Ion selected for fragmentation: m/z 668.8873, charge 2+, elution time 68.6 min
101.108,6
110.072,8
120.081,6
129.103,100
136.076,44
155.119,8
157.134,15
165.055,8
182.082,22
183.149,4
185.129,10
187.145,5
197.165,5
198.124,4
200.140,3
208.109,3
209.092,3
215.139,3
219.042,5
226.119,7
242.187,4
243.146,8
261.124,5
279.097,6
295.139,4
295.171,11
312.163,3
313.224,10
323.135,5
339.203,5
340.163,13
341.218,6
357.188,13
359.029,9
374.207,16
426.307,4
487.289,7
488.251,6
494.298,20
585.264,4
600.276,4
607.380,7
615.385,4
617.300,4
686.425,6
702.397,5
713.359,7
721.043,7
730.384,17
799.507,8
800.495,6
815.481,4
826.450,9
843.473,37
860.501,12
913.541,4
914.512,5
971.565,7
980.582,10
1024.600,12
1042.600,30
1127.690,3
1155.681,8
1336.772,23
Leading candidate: KNNPYLIKALY, firm
Mods: none; Molecular formula: C64H101N15O16; Calculated monoisotopic mass: 1335.7551 Da; Error: +3.7 ppm; Backbone bonds with an ion: 8 of 10; Species: Homo sapiens; Observed mass: 1335.760 Da
Ion assignments:
ion	m/z
imm(Y)	136.08
b_7	843.47
b_9	1042.60
y_1	182.08
y_4	494.30
b_6	730.38
int PYL	374.21
int AL-28	157.13
b_3-17	340.16
b_3	357.19
b_9-18	1024.60
int AL	185.13
int IKA	313.22
y_8	980.58
b_7-17	826.45
b_2	243.15
b_10	1155.68
int PYLI	487.29
y_5	607.38
b_2-17	226.12
b_8	971.57
b_6-17	713.36
a_1	101.11
int PYLIKA	686.43
int NPYL	488.25
a_6	702.40
int PY	261.12
int IK	242.19
a_7	815.48
b_5	617.30
b_5-17	600.28
int LIKA	426.31
int PYLIK	615.39
a_10	1127.69
int KA	200.14

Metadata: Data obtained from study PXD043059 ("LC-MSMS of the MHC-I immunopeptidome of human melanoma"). Taxonomy: Homo sapiens. Digestion protocol: none (no protease). Mass spectrometer used: orbitrap.